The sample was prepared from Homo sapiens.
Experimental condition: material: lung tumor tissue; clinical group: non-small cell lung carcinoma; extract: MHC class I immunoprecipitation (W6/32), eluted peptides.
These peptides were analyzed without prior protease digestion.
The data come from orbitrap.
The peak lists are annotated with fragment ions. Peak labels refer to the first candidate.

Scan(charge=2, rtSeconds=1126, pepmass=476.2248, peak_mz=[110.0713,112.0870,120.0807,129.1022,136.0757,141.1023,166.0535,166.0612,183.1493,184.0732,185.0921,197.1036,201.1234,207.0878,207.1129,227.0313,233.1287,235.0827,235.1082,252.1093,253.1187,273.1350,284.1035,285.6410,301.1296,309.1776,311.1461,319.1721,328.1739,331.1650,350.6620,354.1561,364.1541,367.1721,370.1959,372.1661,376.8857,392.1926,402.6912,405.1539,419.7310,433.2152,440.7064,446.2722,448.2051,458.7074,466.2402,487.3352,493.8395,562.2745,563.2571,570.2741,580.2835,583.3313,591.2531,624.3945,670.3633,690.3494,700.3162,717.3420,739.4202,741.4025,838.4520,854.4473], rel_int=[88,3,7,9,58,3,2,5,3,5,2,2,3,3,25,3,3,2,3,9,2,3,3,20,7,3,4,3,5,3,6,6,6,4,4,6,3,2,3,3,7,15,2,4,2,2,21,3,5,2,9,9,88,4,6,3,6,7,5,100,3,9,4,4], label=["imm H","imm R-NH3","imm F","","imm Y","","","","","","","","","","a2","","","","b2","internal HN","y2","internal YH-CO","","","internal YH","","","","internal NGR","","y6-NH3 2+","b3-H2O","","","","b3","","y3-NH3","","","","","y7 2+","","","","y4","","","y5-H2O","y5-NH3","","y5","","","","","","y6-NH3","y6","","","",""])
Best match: AYHNGRSF (prob. 0.99)
Theoretical neutral mass: 950.4359 Da; Precursor mass error: -0.9 ppm; Share of listed intensity explained: 70%; Cleavages seen: 5 of 7; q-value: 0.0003; Protein's organism: Homo sapiens; Residues whose order the peaks leave open: G5-R6, S7-F8